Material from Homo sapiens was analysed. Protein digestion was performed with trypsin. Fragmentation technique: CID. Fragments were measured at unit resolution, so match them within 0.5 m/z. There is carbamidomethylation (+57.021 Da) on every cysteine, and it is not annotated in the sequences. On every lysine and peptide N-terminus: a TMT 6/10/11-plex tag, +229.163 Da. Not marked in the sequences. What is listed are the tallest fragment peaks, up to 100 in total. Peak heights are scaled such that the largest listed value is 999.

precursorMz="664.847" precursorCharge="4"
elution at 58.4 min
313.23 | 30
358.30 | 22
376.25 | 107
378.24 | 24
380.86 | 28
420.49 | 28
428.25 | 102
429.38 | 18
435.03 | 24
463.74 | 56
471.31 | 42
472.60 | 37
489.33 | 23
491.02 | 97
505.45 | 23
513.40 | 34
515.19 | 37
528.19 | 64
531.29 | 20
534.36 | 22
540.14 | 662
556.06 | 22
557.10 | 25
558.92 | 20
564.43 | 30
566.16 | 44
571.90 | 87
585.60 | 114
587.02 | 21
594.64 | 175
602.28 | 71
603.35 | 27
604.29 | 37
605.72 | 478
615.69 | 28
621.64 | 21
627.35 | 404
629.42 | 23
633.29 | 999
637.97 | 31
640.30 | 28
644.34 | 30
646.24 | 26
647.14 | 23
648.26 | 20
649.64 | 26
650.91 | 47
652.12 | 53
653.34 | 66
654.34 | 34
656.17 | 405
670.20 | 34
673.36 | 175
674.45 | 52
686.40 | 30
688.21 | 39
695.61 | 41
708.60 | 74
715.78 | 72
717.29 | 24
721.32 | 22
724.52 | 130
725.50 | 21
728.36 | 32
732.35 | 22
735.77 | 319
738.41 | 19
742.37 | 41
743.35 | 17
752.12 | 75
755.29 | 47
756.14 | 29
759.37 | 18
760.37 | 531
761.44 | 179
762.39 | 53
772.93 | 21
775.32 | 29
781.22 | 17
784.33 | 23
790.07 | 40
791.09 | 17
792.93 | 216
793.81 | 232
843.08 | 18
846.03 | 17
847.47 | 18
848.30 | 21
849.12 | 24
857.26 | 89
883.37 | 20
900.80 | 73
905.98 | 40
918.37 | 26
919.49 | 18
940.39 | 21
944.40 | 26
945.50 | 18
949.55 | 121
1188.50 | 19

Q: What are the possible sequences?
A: QLMASPSQDMEMPLINQHK (99%)

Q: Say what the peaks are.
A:
m/z 376.25: y1
m/z 755.29: y4
m/z 540.14: y7^2
m/z 605.72: y8^2
m/z 735.77: y10^2
m/z 792.93: y11^2
m/z 571.90: y12^3
m/z 633.29: y14^3
m/z 471.31: b2
m/z 602.28: b3
m/z 673.36: b4
m/z 760.37: b5
m/z 944.40: b7
m/z 724.52: b11^2
m/z 742.37: b5-H2O
m/z 594.64: b9^2 or y13-H2O^3
m/z 857.26: y12^2 or b6
m/z 603.35: b3 iso1
m/z 674.45: b4 iso1
m/z 743.35: b5-H2O iso1
m/z 756.14: y4 iso1
m/z 761.44: b5 iso1
m/z 945.50: b7 iso1

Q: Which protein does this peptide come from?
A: Tyrosine-protein kinase transmembrane receptor ROR2 (ROR2, Q01974), residues 443 to 461.

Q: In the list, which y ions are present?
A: y1, y4, y7, y8, y10, y11, y12 and y14.

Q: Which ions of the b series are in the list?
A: b2, b3, b4, b5, b7 and b11.